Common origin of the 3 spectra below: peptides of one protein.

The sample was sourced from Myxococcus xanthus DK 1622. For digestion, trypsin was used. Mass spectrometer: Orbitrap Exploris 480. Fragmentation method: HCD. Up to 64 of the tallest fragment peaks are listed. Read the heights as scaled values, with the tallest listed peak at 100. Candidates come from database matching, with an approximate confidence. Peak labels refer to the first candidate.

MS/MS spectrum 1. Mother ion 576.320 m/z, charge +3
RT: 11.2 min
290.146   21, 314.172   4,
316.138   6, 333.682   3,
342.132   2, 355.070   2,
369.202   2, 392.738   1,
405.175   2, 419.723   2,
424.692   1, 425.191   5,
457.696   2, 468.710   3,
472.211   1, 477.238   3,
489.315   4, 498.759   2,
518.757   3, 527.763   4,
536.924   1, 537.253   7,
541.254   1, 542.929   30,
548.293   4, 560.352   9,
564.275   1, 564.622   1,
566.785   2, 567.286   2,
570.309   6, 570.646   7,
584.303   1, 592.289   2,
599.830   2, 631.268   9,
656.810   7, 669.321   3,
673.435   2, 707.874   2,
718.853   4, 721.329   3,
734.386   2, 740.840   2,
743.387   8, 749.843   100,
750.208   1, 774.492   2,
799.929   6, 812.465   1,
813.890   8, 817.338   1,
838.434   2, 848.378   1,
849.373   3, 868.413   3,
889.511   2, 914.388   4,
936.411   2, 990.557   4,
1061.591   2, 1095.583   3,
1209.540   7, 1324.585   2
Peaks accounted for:
mz,ion
489.315,y4
560.352,y5 +A
673.435,y6 +I
774.492,y7 +T
889.511,y8 +D
990.557,y9 +T
1061.591,y10 +A
599.830,y11 2+ +H
707.874,y13 2+ +SE
743.387,y14 2+ +A
799.929,y15 2+ +L
333.682,b6 2+
369.202,b7 2+ +A
838.434,b8 +T
419.723,b8 2+
477.238,b9 2+ +D
527.763,b10 2+ +T
584.303,b11 2+ +I
734.386,y14-H2O 2+
518.757,b10-H2O 2+
570.309,prec-H2O 3+
570.646,prec-NH3 3+
Peptide matches:
1. KLASEHATDTIASVKR (99%)
Another precursor seems to contribute: VKGEERIPGEPEDDR (3+), giving y2 290.146, y3 405.175, y5 631.268, b7 812.465, y7 817.338, y8 914.388, b10 1095.583

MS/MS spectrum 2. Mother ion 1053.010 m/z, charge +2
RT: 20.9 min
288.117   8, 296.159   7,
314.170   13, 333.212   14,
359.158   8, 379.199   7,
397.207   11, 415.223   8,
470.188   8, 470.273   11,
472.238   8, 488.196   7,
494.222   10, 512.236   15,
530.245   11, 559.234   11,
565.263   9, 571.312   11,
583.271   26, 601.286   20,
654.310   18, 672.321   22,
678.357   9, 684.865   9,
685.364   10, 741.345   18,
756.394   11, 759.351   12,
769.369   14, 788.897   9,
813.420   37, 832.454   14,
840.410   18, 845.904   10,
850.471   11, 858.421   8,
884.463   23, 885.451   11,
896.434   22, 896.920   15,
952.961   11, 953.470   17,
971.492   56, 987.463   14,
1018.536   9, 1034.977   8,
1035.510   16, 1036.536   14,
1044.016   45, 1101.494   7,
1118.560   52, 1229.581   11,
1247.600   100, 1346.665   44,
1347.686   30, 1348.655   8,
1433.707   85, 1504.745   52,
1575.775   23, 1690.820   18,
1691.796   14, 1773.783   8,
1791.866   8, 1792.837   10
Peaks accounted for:
mz,ion
333.212,y3 +SVK
470.273,y4 +H
571.312,y5 +T
756.394,y7 +GQ
813.420,y8 +G
884.463,y9 +A
971.492,y10 +S
1118.560,y11 +F
1247.600,y12 +E
1346.665,y13 +V
1433.707,y14 +S
1504.745,y15 +A
1575.775,y16 +A
1690.820,y17 +D
845.904,y17 2+
1791.866,y18 +T
896.434,y18 2+
952.961,y19 2+ +L
314.170,b3 +EAL
415.223,b4 +T
530.245,b5 +D
601.286,b6 +A
672.321,b7 +A
759.351,b8 +S
858.421,b9 +V
987.463,b10 +E
953.470,y10-H2O
1229.581,y12-H2O
296.159,b3-H2O
397.207,b4-H2O
512.236,b5-H2O
583.271,b6-H2O
654.310,b7-H2O
741.345,b8-H2O
840.410,b9-H2O
1044.016,prec-H2O 2+
288.117,int TDA
359.158,int TDAA
Peptide matches:
1. EALTDAASVEFSAGGQTHSVK (99%)

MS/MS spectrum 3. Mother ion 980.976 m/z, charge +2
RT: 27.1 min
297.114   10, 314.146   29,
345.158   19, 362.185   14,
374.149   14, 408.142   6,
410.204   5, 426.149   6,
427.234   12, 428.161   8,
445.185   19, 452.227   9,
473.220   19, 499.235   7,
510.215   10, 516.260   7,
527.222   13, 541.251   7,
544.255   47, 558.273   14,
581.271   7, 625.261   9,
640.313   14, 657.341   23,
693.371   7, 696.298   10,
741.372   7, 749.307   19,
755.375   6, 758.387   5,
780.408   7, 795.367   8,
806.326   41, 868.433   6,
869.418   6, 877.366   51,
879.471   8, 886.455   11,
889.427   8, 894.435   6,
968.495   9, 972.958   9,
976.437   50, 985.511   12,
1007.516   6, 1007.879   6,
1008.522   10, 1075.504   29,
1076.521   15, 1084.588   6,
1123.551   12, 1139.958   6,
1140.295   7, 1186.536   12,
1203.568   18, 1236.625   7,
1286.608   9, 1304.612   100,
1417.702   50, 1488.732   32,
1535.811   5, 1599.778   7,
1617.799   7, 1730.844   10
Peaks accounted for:
mz,ion
297.114,y2 +DY
426.149,y3 +E
749.307,y6 +HSV
806.326,y7 +G
877.366,y8 +A
976.437,y9 +V
1075.504,y10 +V
1203.568,y11 +Q
1304.612,y12 +T
1417.702,y13 +I
1488.732,y14 +A
1730.844,y16 +NQ
345.158,b3 +VMN
473.220,b4 +Q
544.255,b5 +A
657.341,b6 +I
758.387,b7 +T
886.455,b8 +Q
985.511,b9 +V
1084.588,b10 +V
1535.811,b15
408.142,y3-H2O
1186.536,y11-NH3
1286.608,y12-H2O
1599.778,y15-NH3
527.222,b5-NH3
640.313,b6-NH3
741.372,b7-NH3
868.433,b8-H2O
869.418,b8-NH3
968.495,b9-NH3
516.260,a5
314.146,int NQA
374.149,int MNQ
445.185,int MNQA
Peptide matches:
1. VMNQAITQVVAGHSVEDY (99%)

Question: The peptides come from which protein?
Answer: Chaperone protein HscA homolog (hscA, Q1D2G2).

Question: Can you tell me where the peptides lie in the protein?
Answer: KLASEHATDTIASVKR (72-87), EALTDAASVEFSAGGQTHSVK (275-295), VMNQAITQVVAGHSVEDY (598-615).

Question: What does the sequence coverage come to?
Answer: Of 615 residues, they cover 55 (9%).